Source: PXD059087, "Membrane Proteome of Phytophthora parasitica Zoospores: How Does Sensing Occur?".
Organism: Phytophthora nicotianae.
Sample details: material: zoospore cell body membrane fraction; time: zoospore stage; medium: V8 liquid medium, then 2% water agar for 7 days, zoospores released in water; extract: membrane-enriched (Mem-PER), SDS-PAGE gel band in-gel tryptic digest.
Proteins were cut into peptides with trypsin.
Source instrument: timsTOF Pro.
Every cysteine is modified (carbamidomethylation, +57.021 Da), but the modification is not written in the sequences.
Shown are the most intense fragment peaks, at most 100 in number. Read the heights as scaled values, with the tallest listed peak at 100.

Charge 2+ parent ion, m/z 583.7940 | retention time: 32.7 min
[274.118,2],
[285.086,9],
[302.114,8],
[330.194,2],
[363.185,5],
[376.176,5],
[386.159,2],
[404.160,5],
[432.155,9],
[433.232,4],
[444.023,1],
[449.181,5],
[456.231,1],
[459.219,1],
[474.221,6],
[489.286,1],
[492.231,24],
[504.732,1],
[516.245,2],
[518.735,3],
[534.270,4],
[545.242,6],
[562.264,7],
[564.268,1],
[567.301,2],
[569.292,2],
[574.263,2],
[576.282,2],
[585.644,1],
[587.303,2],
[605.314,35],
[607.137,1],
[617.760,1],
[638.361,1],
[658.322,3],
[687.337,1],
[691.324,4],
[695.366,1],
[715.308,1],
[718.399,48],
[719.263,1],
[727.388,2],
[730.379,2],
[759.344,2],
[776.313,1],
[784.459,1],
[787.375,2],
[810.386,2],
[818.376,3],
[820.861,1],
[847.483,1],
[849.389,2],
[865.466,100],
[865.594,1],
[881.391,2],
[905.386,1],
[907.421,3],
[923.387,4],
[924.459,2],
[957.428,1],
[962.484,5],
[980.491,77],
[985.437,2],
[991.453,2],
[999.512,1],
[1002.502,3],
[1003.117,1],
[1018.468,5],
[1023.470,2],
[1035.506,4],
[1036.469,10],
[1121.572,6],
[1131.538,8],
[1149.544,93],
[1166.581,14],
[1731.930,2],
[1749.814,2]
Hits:
1. WDFLIESEK (confident)
Mods: none
Elemental formula: C55H79N11O17
Calculated monoisotopic mass: 1165.5655 Da
Error: +6.8 ppm
Intensity explained: 55%
Protein match: Alpha-L-glutamate ligase-related protein ATP-grasp domain-containing protein (AM587_10017425, W2LLG0)
Position in protein: 177-185
Residues the ladder does not order: S7-K9
Matched peaks:
y3: 363.185
y4: 492.231
y5: 605.314
y6: 718.399
y7: 865.466
y7 2+: 433.232
y8: 980.491
b2: 302.114
b3: 449.181
b4: 562.264
y4-H2O: 474.221
y5-H2O: 587.303
y8-H2O: 962.484
a2: 274.118
a4: 534.270